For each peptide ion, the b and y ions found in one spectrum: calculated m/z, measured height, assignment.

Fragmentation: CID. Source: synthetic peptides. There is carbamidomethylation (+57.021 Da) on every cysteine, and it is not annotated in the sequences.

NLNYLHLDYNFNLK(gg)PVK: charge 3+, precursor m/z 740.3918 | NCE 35
228.134 5 b2
293.190 7 y4 2+
342.177 3 b3
343.234 27 y3
349.732 1 y5 2+
406.753 2 y6 2+
480.287 8 y7 2+
492.251 1 b8 2+
505.241 4 b4
537.309 4 y8 2+
573.783 4 b9 2+
585.372 30 y4
618.325 3 b5
618.840 11 y9 2+
630.804 9 b10 2+
676.354 3 y10 2+
698.456 19 y5
704.338 16 b11 2+
755.383 3 b6
761.360 5 b12 2+
801.425 13 y12 2+
812.499 28 y6
817.902 12 b13 2+
857.967 8 y13 2+
868.468 3 b7
938.971 37 b14 2+
959.567 12 y7
983.495 12 b8
996.521 100 y15 2+
1037.031 6 b16 2+
1053.062 4 y16 2+
1073.610 3 y8
1146.558 6 b9
1236.674 2 y9
1260.601 8 b10
1351.700 2 y10
1407.669 3 b11
1521.712 1 b12
1634.796 2 b13

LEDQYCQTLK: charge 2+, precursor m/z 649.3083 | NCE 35
243.134 25 b2
260.197 4 y2
358.161 11 b3
361.245 15 y3
406.702 1 y6 2+
470.731 1 y7 2+
486.219 12 b4
489.303 14 y4
528.245 21 y8 2+
592.766 7 y9 2+
809.313 5 b6
812.397 51 y6
937.372 6 b7
940.456 18 y7
1038.420 10 b8
1055.483 100 y8
1151.504 11 b9
1184.525 4 y9

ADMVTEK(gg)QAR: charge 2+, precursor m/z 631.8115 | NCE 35
246.156 7 y2
318.112 24 b3
374.215 19 y3
417.180 13 b4
423.725 9 y6 2+
473.259 14 y7 2+
518.228 6 b5
538.779 55 y8 2+
596.293 7 y9 2+
616.353 27 y4
647.271 6 b6
745.395 28 y5
846.443 100 y6
889.408 9 b7
945.511 13 y7
1017.467 6 b8
1076.552 1 y8
1088.504 12 b9